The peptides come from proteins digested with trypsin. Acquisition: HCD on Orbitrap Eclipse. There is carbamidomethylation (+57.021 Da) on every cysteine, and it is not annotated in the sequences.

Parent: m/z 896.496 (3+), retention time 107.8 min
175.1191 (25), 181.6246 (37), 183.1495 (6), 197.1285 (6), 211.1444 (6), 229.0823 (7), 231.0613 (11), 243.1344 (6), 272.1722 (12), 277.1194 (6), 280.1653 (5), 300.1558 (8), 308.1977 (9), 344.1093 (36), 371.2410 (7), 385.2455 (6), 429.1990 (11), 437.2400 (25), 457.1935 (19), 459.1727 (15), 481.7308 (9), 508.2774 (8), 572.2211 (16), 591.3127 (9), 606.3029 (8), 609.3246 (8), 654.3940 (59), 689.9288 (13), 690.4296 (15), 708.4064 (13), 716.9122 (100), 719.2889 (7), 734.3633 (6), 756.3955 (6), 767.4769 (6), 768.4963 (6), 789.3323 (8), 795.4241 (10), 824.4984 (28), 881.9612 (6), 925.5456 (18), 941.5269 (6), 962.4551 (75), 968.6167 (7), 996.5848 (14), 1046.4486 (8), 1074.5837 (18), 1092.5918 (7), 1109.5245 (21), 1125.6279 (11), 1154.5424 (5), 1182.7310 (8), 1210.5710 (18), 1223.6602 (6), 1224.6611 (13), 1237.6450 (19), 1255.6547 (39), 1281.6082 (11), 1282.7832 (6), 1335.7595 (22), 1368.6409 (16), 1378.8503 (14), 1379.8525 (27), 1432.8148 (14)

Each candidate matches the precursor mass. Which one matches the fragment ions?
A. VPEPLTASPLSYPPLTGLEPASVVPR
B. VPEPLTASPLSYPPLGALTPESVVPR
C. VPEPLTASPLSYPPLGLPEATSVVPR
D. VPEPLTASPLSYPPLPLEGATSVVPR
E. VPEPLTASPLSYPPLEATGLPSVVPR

VPEPLTASPLSYPPLEATGLPSVVPR, candidate E. Ion matches (b and y): 12 for A, 12 for B, 12 for C, 12 for D and 16 for E.

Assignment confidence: secure, 99%
Marked peaks: 175.12 -> y(1) | 272.17 -> y(2) | 371.24 -> y(3) | 654.39 -> y(6) | 767.48 -> y(7) | 824.50 -> y(8) | 925.55 -> y(9) | 996.58 -> y(10) | 1125.63 -> y(11) | 1335.76 -> y(13) | 1432.81 -> y(14) | 716.91 -> y(14)²⁺ | 197.13 -> b(2) | 795.42 -> b(8) | 1092.59 -> b(11) | 1255.65 -> b(12) | 1074.58 -> b(11)-H2O | 1237.65 -> b(12)-H2O | 183.15 -> internal PL-CO | 211.14 -> internal PL | 243.13 -> internal LE | 308.20 -> internal PPL | 437.24 -> internal PEPL | 508.28 -> internal PPLEA | 609.32 -> internal PEPLTA